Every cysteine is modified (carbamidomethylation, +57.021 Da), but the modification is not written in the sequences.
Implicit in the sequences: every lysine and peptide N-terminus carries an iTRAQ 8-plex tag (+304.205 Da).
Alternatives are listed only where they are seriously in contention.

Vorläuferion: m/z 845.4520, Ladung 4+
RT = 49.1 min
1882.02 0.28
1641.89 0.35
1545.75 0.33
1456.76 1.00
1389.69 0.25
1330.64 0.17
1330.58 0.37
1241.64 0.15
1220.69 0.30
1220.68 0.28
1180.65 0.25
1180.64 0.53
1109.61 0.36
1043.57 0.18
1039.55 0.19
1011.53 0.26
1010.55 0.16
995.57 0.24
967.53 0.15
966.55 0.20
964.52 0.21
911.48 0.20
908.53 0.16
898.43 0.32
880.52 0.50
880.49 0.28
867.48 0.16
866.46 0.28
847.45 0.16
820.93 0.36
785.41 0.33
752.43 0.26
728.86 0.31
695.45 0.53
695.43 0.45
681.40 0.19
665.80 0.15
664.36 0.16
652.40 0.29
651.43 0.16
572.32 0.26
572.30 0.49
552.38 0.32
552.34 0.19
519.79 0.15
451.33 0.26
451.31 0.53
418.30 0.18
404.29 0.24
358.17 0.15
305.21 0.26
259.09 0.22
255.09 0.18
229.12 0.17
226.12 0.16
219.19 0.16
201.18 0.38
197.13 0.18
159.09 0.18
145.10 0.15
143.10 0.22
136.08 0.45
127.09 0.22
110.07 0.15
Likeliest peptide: RYDDALAAFEIALQYNPQSQEVTK
Assignment confidence: 99%
Other candidates: none close
PTMs: only the fixed ones
Matched intensity: 31%
Bond coverage: 14 of 23
Fragment ions:
1456.76 b10
451.31 y1
1180.64 b8
136.08 Y immonium
1109.61 b7
820.93 b12++
785.41 b11++
552.38 y2
1220.68 y8
1882.02 b14
995.57 y6
651.43 y3
908.53 y5
664.36 b9++
519.79 b6++

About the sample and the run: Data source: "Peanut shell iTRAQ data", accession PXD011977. Species sampled: Arachis hypogaea. Recorded for this sample: run type: fraction series; material: shell; extract: high-pH reversed-phase peptide fraction; itraq channels: mixed treatment conditions. Protein cleavage by trypsin. These spectra were measured on TripleTOF 5600.